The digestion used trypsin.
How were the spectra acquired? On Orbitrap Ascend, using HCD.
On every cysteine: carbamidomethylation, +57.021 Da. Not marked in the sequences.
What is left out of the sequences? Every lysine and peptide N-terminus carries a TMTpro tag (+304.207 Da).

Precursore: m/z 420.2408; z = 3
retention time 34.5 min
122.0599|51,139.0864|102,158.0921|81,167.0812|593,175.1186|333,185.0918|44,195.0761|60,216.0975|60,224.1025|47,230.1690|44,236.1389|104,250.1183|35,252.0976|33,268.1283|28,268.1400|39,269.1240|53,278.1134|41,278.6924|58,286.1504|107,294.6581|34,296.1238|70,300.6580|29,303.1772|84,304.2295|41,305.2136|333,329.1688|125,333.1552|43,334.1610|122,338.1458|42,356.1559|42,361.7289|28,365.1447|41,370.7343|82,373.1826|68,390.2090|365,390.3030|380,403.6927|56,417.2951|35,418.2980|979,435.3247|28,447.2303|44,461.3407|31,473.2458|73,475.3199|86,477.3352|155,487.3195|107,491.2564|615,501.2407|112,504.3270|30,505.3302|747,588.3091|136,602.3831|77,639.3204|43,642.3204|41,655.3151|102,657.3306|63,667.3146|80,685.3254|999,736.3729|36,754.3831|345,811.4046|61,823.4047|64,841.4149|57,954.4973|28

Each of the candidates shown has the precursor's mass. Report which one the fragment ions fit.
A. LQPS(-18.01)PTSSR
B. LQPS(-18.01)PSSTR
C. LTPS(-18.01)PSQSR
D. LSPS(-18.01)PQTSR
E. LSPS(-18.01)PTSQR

Chosen: E (LSPS(-18.01)PTSQR).

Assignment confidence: 0.90
Ions assigned:
mz,ion
139.0864,internal PS(-18.01)-CO
158.0921,y1-NH3
167.0812,internal PS(-18.01)
175.1186,y1
185.0918,internal SP
216.0975,internal SQ
250.1183,internal S(-18.01)PT-H2O
268.1283,internal S(-18.01)PT
286.1504,y2-NH3
294.6581,y5^2
303.1772,y2
305.2136,whole tag
329.1688,y6^2
373.1826,y3-NH3
390.2090,y3
390.3030,a1
418.2980,b1
473.2458,y4-H2O
477.3352,a2
487.3195,b2-H2O
491.2564,y4
505.3302,b2
588.3091,y5
602.3831,b3
639.3204,y6-H2O
657.3306,y6
736.3729,y7-H2O
754.3831,y7
823.4047,y8-H2O
841.4149,y8